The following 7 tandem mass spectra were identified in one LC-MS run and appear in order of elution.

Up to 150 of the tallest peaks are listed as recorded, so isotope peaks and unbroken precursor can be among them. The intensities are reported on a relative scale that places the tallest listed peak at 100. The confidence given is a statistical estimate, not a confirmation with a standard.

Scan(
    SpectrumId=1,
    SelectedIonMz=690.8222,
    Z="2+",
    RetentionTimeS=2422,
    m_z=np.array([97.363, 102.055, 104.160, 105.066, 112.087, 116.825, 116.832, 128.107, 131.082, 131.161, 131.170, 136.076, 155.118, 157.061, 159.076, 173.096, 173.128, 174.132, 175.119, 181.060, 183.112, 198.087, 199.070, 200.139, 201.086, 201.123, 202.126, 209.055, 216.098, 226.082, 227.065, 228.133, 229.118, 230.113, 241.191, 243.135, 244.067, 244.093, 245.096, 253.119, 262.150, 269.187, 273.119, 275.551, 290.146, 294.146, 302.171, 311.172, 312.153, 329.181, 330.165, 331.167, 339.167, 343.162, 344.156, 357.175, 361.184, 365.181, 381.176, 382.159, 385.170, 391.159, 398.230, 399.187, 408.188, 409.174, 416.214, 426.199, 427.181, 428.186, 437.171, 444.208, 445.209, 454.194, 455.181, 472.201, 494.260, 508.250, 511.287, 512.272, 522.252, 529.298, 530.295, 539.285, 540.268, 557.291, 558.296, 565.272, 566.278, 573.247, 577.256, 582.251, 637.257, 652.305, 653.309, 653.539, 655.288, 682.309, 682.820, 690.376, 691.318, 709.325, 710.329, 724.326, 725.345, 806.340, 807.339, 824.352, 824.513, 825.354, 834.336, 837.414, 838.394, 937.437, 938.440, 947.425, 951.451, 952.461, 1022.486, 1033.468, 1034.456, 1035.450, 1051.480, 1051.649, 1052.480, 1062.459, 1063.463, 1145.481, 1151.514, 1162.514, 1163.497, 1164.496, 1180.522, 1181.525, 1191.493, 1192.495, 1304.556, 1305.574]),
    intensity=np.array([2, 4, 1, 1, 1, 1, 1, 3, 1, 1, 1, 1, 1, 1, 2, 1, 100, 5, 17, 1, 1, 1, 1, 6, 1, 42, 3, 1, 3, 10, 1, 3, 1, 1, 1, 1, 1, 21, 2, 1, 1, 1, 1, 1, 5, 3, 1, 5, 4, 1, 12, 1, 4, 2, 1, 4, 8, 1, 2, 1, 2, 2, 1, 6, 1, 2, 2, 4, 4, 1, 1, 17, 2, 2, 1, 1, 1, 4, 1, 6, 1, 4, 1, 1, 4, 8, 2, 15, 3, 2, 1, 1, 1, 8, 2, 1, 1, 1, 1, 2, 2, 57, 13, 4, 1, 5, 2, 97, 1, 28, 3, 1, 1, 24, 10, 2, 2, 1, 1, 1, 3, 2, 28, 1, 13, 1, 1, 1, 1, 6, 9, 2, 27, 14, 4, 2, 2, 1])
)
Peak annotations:
ion	m/z
y1+ +R	175.12
y2+ +D	290.15
y3+ +A	361.18
y4+ +F	508.25
y5+ +G	565.27
y6+ +S	652.31
y7+ +G	709.33
y8+ +D	824.35
y9+ +I	937.44
y10+ +N	1051.48
y11+ +E	1180.52
b2+ +SI	201.12
b3+ +E	330.17
b4+ +N	444.21
b5+ +I	557.29
y2-NH3+	273.12
y3-NH3+	344.16
y8-H2O+	806.34
y10-H2O+	1033.47
y10-NH3+	1034.46
y11-H2O+	1162.51
y11-NH3+	1163.50
y11-NH3++	582.25
b2-H2O+	183.11
b3-H2O+	312.15
b4-H2O+	426.20
b4-NH3+	427.18
b5-H2O+	539.29
b5-NH3+	540.27
b6-NH3+	655.29
a2+	173.13
a3+	302.17
a4+	416.21
a5+	529.30
parent-NH3++	682.31
internal NI-CO	200.14
internal EN-CO	216.10
internal EN-H2O	226.08
internal NI	228.13
internal ID	229.12
internal IE	243.14
internal EN	244.09
internal IEN-H2O	339.17
internal NID	343.16
internal IEN	357.18
internal GFAD	391.16
internal ENID	472.20
E immonium	102.06
R-NH3 immonium	112.09
a2+ M+1	174.13
b2+ M+1	202.13
internal EN M+1	245.10
b3+ M+1	331.17
b4-NH3+ M+1	428.19
b4+ M+1	445.21
b5+ M+1	558.30
y5+ M+1	566.28
y6+ M+1	653.31
y7+ M+1	710.33
y8-H2O+ M+1	807.34
y8+ M+1	825.35
y9+ M+1	938.44
y10-NH3+ M+1	1035.45
y10+ M+1	1052.48
y11-NH3+ M+1	1164.50
y11+ M+1	1181.53
Matches:
1. SIENIDGSGFADR	near certain, 99%
Bonds covered: 11 of 12
Order not fixed by the main ion series: S1-I2
Further peaks fit a co-eluting peptide: SAAEANLFADESR (2+, m/z 690.82): b2+ 159.08, b3+ 230.11, y2+ 262.15, y5+ 577.26, y6+ 724.33, y7+ 837.41, y8+ 951.45, y9+ 1022.49

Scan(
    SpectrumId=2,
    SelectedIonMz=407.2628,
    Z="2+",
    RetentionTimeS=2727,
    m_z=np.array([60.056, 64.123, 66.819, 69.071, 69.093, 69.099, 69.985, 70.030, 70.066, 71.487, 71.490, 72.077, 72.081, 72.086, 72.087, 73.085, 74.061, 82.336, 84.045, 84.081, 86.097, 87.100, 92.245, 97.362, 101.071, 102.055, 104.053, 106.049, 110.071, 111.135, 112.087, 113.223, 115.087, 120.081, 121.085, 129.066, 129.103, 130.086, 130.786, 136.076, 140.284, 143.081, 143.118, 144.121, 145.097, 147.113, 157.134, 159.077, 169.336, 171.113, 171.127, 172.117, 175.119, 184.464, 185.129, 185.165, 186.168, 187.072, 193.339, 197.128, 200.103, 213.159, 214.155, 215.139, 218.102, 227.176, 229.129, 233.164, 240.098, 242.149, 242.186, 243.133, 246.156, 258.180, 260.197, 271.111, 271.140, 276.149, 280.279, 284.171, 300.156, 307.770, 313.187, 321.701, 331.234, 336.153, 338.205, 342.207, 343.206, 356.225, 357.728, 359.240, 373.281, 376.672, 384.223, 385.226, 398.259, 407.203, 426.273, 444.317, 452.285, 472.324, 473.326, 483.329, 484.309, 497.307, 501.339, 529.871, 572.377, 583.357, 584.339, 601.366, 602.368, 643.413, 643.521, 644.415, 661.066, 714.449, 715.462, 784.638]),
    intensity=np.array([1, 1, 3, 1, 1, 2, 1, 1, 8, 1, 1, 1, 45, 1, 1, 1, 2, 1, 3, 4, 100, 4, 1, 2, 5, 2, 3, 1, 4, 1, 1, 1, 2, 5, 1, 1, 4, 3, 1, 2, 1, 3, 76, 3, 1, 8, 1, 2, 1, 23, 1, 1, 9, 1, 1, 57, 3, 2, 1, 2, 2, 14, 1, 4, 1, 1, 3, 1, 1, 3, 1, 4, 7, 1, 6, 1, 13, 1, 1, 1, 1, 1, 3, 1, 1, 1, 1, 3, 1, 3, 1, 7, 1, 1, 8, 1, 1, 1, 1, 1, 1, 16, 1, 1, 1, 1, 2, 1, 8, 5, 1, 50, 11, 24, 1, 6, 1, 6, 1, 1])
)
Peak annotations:
ion	m/z
y1+ +K	147.11
y2+ +L	260.20
y3+ +I	373.28
y4+ +Q	501.34
y5+ +A	572.38
y6+ +A	643.41
b2+ +GL	171.11
b3+ +A	242.15
b4+ +A	313.19
y1-H2O+	129.10
y1-NH3+	130.09
y2-H2O+	242.19
y4-H2O+	483.33
y4-NH3+	484.31
a2+	143.12
a3+	214.16
parent-H2O++	398.26
internal AA-CO	115.09
internal AA	143.08
internal LA-CO	157.13
internal LA	185.13
internal AQ	200.10
internal IL	227.18
internal AAQ	271.14
internal LAAQ	384.22
internal AQIL	426.27
Q-NH3 immonium	84.05
K-NH3 immonium	84.08
L/I immonium	86.10
Q immonium	101.07
L/I immonium M+1	87.10
a2+ M+1	144.12
b2+ M+1	172.12
internal LAAQ M+1	385.23
y6+ M+1	644.42
Matches:
1. GLAAQILK	very likely, 95%
Bonds covered: 6 of 7
Order not fixed by the main ion series: G1-L2
Further peaks fit a co-eluting peptide: VIELIAR (2+, m/z 407.26): y1+ 175.12, b2+ 213.16, y2+ 246.16, y3+ 359.24, y4+ 472.32, y5+ 601.37, y6+ 714.45

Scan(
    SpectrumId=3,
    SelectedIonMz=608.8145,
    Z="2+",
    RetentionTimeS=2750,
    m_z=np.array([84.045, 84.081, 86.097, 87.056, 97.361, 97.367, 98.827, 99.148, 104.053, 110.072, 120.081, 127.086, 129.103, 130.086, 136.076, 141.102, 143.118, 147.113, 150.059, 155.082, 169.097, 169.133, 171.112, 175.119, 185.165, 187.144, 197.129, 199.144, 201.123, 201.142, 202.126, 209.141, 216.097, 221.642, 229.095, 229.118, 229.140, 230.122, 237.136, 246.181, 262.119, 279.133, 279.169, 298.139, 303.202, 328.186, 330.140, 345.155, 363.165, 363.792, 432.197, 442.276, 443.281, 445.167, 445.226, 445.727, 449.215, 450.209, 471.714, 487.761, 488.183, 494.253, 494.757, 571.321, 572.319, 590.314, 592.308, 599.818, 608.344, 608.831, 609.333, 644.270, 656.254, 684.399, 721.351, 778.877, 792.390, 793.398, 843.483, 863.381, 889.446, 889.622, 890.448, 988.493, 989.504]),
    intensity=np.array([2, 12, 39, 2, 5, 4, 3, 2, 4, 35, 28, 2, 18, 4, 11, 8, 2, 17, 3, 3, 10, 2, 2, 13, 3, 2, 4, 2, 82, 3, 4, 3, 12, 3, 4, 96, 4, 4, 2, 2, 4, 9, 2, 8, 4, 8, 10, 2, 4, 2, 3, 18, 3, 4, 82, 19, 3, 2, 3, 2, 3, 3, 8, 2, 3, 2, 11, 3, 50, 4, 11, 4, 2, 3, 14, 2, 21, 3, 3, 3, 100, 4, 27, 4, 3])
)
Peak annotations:
ion	m/z
y1+ +K	147.11
y2+ +V	246.18
y3+ +G	303.20
y6+ +SCV	592.31
y7+ +E	721.35
y8+ +A	792.39
y9+ +P	889.45
y9++	445.23
y10++ +V	494.76
b2+ +DI	229.12
b3+ +V	328.19
y1-H2O+	129.10
y1-NH3+	130.09
a2+	201.12
internal PA-CO	141.10
internal PA	169.10
internal VP-CO	169.13
internal VP	197.13
internal PAE	298.14
internal PAESC	488.18
E-H2O immonium	84.05
K-NH3 immonium	84.08
L/I immonium	86.10
a2+ M+1	202.13
b2+ M+1	230.12
y9++ M+1	445.73
y8+ M+1	793.40
y9+ M+1	890.45
Matches:
1. DIVPAESCVGVK	very likely, 90%

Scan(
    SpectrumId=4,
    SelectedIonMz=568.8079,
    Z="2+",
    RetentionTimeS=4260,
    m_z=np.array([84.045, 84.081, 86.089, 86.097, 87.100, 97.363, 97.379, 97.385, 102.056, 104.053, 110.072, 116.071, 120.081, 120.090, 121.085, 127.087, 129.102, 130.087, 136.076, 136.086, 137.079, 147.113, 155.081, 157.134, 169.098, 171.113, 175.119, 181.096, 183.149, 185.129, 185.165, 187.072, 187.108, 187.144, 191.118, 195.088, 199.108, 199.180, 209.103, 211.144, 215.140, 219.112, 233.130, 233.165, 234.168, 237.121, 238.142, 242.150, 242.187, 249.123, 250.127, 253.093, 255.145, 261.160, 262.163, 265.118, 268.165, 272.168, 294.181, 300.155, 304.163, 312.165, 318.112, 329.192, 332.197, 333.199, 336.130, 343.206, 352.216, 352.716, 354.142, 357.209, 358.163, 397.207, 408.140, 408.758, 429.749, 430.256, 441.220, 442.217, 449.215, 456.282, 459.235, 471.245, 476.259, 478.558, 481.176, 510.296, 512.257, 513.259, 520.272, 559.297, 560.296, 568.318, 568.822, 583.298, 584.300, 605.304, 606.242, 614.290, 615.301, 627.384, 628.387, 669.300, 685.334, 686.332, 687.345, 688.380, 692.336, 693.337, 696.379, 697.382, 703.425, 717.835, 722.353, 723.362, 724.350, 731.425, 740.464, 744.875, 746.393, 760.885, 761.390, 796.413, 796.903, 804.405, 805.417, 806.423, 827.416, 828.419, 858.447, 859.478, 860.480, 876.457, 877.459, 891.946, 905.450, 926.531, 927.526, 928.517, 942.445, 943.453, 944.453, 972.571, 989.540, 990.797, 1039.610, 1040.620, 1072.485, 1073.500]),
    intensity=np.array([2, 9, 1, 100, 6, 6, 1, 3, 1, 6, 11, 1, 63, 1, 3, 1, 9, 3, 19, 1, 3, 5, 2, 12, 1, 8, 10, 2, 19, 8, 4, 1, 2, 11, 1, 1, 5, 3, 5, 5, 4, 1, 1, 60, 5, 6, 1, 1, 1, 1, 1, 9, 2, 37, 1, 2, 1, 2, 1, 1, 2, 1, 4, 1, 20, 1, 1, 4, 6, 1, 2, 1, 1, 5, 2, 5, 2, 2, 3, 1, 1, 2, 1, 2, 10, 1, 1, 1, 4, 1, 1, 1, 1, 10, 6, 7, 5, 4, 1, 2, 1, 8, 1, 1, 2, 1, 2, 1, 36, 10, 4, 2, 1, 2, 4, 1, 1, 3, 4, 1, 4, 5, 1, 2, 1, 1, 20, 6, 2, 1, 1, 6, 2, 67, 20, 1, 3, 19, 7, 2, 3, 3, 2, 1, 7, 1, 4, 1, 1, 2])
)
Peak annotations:
ion	m/z
y1+ +R	175.12
y2+ +P	272.17
y3+ +G	329.19
y4+ +F	476.26
y5+ +E	605.30
y6+ +S	692.34
y7+ +I	805.42
y8+ +A	876.46
y9+ +L	989.54
b2+ +FL	261.16
b3+ +A	332.20
y2-NH3+	255.15
y3-NH3+	312.17
y4-NH3+	459.24
y8-H2O+	858.45
a2+	233.17
parent-NH3++	560.30
internal GP-CO	127.09
internal GP	155.08
internal LA-CO	157.13
internal LA	185.13
E-H2O immonium	84.05
L/I immonium	86.10
E immonium	102.06
F immonium	120.08
L/I immonium M+1	87.10
F immonium M+1	121.09
a2+ M+1	234.17
b2+ M+1	262.16
b3+ M+1	333.20
y6+ M+1	693.34
y7+ M+1	806.42
y8+ M+1	877.46
Matches:
1. FLAISEFGPR	near certain, 99%
Bonds covered: 9 of 9
Order not fixed by the main ion series: none
Further peaks fit a co-eluting peptide: DHTLFALTDGHVTFK (3+, m/z 567.96): y1+ 147.11, b2+ 253.09, y2+ 294.18, b3+ 354.14, b5+ 614.29, b6+ 685.33, y6+ 688.38

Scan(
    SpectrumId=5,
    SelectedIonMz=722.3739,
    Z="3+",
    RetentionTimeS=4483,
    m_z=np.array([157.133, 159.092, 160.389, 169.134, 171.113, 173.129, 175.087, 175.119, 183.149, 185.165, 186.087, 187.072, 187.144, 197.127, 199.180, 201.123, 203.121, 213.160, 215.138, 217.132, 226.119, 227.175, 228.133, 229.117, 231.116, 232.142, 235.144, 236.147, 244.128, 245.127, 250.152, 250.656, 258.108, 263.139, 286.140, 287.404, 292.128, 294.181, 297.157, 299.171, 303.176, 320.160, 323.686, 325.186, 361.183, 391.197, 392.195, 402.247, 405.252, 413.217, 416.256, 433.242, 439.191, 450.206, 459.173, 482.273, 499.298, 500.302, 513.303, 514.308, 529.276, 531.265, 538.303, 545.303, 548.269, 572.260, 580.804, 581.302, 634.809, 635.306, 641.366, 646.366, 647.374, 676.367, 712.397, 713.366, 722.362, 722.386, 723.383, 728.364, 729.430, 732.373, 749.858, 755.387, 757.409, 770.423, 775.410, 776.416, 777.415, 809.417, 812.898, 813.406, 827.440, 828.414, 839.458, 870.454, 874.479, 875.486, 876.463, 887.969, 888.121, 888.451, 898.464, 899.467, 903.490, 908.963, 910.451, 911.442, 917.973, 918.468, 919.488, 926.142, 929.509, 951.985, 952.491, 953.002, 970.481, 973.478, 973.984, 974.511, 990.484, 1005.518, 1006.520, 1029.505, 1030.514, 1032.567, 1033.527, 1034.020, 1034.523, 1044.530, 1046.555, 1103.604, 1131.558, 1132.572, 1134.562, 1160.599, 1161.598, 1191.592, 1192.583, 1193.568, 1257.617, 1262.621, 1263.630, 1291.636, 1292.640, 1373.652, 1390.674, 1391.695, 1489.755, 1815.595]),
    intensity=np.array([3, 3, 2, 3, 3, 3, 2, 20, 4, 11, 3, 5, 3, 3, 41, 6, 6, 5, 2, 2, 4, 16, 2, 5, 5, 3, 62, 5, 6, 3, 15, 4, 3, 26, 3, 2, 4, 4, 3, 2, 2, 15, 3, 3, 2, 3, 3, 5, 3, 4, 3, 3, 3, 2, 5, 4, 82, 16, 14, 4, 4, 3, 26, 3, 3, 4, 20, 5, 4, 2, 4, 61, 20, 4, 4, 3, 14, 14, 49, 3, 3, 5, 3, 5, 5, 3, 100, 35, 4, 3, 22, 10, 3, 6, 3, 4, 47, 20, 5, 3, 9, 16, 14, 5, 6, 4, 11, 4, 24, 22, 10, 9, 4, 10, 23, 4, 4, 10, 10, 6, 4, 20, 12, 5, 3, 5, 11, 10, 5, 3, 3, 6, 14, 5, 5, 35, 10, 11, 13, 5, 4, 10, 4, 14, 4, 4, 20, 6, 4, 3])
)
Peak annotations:
ion	m/z
y1+ +R	175.12
y4+ +GGI	402.25
y5+ +P	499.30
y5++	250.15
y6+ +F	646.37
y6++	323.69
y7+ +E	775.41
y8+ +V	874.48
y9+ +M	1005.52
y10+ +E	1134.56
y11+ +G	1191.59
y12+ +A	1262.62
y13+ +Q	1390.67
y14+ +V	1489.76
y15++ +K	809.42
y18++ +GLD	951.99
y19++ +Y	1033.53
b2+ +VY	263.14
b3+ +G	320.16
b4+ +L	433.24
b5+ +D	548.27
b6+ +K	676.37
b8+ +VQ	903.49
b11+ +AGE	1160.60
b11++	580.80
b12+ +M	1291.64
y5-NH3+	482.27
b2-H2O+	245.13
a2+	235.14
a4+	405.25
internal GL	171.11
internal GE	187.07
internal LD-CO	201.12
internal MV-CO	203.12
internal VQ	228.13
internal LD	229.12
internal MV	231.12
internal DK	244.13
internal AGE	258.11
internal GLD	286.14
internal VQA	299.17
internal PGGI	325.19
a2+ M+1	236.15
y5++ M+1	250.66
y5+ M+1	500.30
b11++ M+1	581.30
y6+ M+1	647.37
y7+ M+1	776.42
y7+ M+2	777.42
y8+ M+1	875.49
y9+ M+1	1006.52
b11+ M+1	1161.60
y12+ M+1	1263.63
b12+ M+1	1292.64
Matches:
1. VYGLDKVQAGEMVEFPGGIR	near certain, 99%
Bonds covered: 17 of 19
Order not fixed by the main ion series: G17-I19

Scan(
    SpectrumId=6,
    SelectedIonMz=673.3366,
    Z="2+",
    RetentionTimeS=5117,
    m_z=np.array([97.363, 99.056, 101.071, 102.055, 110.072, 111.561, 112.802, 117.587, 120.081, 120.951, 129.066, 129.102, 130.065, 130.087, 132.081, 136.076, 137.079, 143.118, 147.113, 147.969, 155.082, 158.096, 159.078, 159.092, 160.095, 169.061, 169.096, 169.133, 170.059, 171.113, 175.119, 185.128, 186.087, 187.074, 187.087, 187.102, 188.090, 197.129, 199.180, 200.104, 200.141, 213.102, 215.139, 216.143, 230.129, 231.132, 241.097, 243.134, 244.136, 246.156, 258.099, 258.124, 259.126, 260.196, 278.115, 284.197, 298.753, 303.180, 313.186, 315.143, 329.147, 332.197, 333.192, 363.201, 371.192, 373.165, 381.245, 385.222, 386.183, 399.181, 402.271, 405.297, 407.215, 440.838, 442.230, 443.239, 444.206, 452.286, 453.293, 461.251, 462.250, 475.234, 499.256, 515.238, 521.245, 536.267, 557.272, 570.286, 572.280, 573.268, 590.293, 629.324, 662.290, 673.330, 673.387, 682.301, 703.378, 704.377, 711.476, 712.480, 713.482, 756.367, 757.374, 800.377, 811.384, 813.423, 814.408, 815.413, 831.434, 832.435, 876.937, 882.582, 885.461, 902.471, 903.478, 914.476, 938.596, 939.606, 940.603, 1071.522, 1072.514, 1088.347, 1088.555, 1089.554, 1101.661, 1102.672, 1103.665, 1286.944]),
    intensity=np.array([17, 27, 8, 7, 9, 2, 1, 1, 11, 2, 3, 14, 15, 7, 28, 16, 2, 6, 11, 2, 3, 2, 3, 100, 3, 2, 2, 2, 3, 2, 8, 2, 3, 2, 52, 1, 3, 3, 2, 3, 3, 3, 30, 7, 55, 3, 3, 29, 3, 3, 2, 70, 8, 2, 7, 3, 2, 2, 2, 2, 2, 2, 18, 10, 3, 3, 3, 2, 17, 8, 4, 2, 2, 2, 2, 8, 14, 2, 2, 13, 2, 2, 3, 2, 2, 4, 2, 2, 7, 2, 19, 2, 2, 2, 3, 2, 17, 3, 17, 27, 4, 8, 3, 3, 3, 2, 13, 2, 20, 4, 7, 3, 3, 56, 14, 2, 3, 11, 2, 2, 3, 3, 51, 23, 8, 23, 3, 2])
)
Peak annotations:
ion	m/z
y1+ +K	147.11
y2+ +W	333.19
y3+ +Q	461.25
y4+ +E	590.29
y5+ +I	703.38
y6+ +Q	831.43
y7+ +A	902.47
y8+ +W	1088.56
b2+ +AW	258.12
b3+ +W	444.21
b4+ +A	515.24
y1-H2O+	129.10
y1-NH3+	130.09
y3-H2O+	443.24
y4-H2O+	572.28
y4-NH3+	573.27
y6-H2O+	813.42
y6-NH3+	814.41
y6-H2O++	407.22
y8-NH3+	1071.52
y8-NH3++	536.27
a2+	230.13
internal AQ	200.10
internal IE-CO	215.14
internal IE	243.13
internal AQI	313.19
internal QW	315.14
internal QIE	371.19
internal WW	373.17
internal WAQ	386.18
internal AQIE	442.23
internal IEQW	557.27
Q immonium	101.07
E immonium	102.06
W immonium	159.09
W immonium M+1	160.10
internal IE-CO M+1	216.14
a2+ M+1	231.13
internal IE M+1	244.14
b2+ M+1	259.13
y5+ M+1	704.38
y6-NH3+ M+1	815.41
y6+ M+1	832.44
y7+ M+1	903.48
y8+ M+1	1089.55
Matches:
1. AWWAQIEQWK	near certain, 99%
Bonds covered: 8 of 9
Order not fixed by the main ion series: A1-W2

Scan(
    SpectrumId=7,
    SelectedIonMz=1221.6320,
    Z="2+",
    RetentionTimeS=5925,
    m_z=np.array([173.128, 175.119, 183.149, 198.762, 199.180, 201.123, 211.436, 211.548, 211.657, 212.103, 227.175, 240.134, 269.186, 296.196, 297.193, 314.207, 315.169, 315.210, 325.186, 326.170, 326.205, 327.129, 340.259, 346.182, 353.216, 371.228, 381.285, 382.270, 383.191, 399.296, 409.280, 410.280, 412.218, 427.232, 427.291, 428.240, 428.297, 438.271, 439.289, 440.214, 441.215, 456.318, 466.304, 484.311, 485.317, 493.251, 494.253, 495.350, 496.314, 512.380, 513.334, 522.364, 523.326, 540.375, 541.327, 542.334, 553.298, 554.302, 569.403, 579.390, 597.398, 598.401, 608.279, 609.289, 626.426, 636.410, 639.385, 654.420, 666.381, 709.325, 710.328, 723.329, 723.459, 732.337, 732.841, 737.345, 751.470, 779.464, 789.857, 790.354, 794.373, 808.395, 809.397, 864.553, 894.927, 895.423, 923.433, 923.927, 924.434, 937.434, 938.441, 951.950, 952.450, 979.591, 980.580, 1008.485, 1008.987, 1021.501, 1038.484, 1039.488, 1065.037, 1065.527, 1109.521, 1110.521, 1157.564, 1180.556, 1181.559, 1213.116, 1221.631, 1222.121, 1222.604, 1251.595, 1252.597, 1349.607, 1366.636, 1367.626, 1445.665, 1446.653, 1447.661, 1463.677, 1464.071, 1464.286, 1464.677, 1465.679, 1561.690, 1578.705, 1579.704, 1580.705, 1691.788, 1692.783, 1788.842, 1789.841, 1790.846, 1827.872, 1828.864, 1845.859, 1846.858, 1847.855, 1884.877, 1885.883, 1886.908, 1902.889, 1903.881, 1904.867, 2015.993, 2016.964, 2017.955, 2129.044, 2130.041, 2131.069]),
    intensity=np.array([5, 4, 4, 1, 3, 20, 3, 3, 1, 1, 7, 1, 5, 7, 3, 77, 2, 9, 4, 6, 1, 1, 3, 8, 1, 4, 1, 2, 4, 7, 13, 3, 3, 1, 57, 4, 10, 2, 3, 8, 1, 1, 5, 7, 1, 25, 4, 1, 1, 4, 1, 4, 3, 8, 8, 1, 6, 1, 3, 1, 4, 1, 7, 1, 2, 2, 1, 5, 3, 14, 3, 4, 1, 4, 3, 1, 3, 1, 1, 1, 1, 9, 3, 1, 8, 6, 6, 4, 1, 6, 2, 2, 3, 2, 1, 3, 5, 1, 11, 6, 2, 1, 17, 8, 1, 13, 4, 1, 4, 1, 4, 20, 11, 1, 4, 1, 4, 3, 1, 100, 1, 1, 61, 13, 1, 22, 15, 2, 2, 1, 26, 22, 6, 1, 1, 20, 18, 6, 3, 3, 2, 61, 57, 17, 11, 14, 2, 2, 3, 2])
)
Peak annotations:
ion	m/z
y1+ +R	175.12
y3+ +GN	346.18
y4+ +F	493.25
y5+ +D	608.28
y6+ +T	709.33
y7+ +V	808.40
y8+ +E	937.43
y9+ +T	1038.48
y10+ +A	1109.52
y11+ +A	1180.56
y12+ +A	1251.60
y13+ +D	1366.64
y14+ +P	1463.68
y14++	732.34
y15+ +D	1578.71
y15++	789.86
y16+ +I	1691.79
y17+ +P	1788.84
y17++	894.93
y18+ +G	1845.86
y18++	923.43
y19+ +G	1902.89
y19++	951.95
y20++ +I	1008.49
y21+ +L	2129.04
y21++	1065.04
b2+ +SL	201.12
b3+ +I	314.21
b4+ +L	427.29
b5+ +I	540.38
b6+ +G	597.40
b7+ +G	654.42
b8+ +P	751.47
b9+ +I	864.55
b10+ +D	979.59
y13-NH3+	1349.61
y14-H2O+	1445.67
y14-H2O++	723.33
y15-NH3+	1561.69
y19-H2O+	1884.88
b3-H2O+	296.20
b4-H2O+	409.28
b5-H2O+	522.36
b6-H2O+	579.39
b7-H2O+	636.41
a2+	173.13
a4+	399.30
a5+	512.38
a6+	569.40
a7+	626.43
parent-NH3++	1213.12
parent++	1221.63
internal LI-CO	199.18
internal GGP	212.10
internal LI	227.18
internal AAAT	315.17
internal IGGP	325.19
internal PID	326.17
internal LIL	340.26
internal GPID	383.19
internal PIDPDA	609.29
b3+ M+1	315.21
b4-H2O+ M+1	410.28
b4+ M+1	428.30
y4+ M+1	494.25
b6+ M+1	598.40
y6+ M+1	710.33
y14++ M+1	732.84
y15++ M+1	790.35
y7+ M+1	809.40
y17++ M+1	895.42
y18++ M+1	923.93
y18++ M+2	924.43
y8+ M+1	938.44
y19++ M+1	952.45
y20++ M+1	1008.99
y9+ M+1	1039.49
y10+ M+1	1110.52
y11+ M+1	1181.56
y12+ M+1	1252.60
y14+ M+1	1464.68
y14+ M+2	1465.68
y15+ M+1	1579.70
y15+ M+2	1580.71
y16+ M+1	1692.78
y17+ M+1	1789.84
y17+ M+2	1790.85
y18+ M+1	1846.86
y18+ M+2	1847.86
y19-H2O+ M+1	1885.88
y19+ M+1	1903.88
y21+ M+1	2130.04
Matches:
1. SLILIGGPIDPDAAATEVTDFGNR	near certain, 99%
Bonds covered: 21 of 23
Order not fixed by the main ion series: S1-L2, G22-N23

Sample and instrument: Sample source (organism): Paracoccus denitrificans SD1. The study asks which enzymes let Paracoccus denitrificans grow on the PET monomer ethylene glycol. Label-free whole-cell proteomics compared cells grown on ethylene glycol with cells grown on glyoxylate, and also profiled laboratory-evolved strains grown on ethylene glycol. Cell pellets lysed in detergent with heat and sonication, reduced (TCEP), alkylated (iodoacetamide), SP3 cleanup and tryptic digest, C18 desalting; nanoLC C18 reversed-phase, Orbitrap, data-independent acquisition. The sample: material: cells. Digestion enzyme: trypsin. Precursors were fragmented using HCD; instrument: Orbitrap Exploris 480.